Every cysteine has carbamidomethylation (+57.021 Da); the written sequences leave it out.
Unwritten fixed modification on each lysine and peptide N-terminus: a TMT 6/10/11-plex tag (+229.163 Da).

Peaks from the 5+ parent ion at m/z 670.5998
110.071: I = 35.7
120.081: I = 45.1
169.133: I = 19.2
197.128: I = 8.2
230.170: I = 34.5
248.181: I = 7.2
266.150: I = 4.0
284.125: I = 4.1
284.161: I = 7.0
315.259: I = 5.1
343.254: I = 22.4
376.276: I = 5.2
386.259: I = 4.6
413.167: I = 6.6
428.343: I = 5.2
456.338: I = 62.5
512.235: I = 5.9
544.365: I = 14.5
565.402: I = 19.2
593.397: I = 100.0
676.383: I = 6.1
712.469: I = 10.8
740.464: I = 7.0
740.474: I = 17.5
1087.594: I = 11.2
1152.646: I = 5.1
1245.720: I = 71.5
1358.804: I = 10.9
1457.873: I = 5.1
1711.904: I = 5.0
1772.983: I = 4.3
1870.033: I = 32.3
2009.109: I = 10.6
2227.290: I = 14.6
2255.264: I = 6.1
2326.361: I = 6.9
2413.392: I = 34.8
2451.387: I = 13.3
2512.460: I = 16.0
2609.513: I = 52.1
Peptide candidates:
1) LIHFPVSVKPGEEVIPKDENGK - almost certain, 99%
Mods: only the fixed ones
Formula: C143[13C]16H258N32[15N]4O41
Calculated mass: 3347.9628 Da
Precursor mass error: -0.1 ppm
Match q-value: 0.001
Specificity: one end was not made by the enzyme
Peak labels:
* 110.071 = imm H
* 120.081 = imm F
* 169.133 = internal-PV-CO
* 197.128 = internal-PV
* 230.170 = whole tag
* 266.150 = internal-PVS-H2O
* 284.125 = internal-PGE
* 284.161 = internal-PVS
* 315.259 = a1
* 343.254 = b1
* 376.276 = y1
* 413.167 = internal-PGEE
* 428.343 = a2
* 456.338 = b2
* 512.235 = internal-PGEEV
* 544.365 = internal-SVK
* 565.402 = a3
* 593.397 = b3
* 676.383 = y4
* 712.469 = a4
* 740.464 = b4
* 740.474 = b9++
* 1245.720 = y7
* 1358.804 = y8
* 1457.873 = y9
* 1772.983 = y12
* 1870.033 = y13
* 2227.290 = y14
* 2326.361 = y15
* 2413.392 = y16
* 2512.460 = y17
* 2609.513 = y18

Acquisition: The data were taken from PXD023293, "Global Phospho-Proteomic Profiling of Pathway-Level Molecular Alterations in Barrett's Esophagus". This one is from Homo sapiens. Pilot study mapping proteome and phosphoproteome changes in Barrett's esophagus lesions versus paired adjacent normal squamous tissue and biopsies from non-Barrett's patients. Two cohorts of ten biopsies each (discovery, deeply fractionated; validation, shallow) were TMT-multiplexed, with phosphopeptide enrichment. Conditions of this sample: material: esophageal biopsy; multiplexed: Barrett's esophagus, paired adjacent normal and non-Barrett's control biopsies. The protease used was trypsin. Spectra were acquired on Q Exactive HF-X. Fragment peaks have been charge-reduced to 1+ wherever their charge could be determined.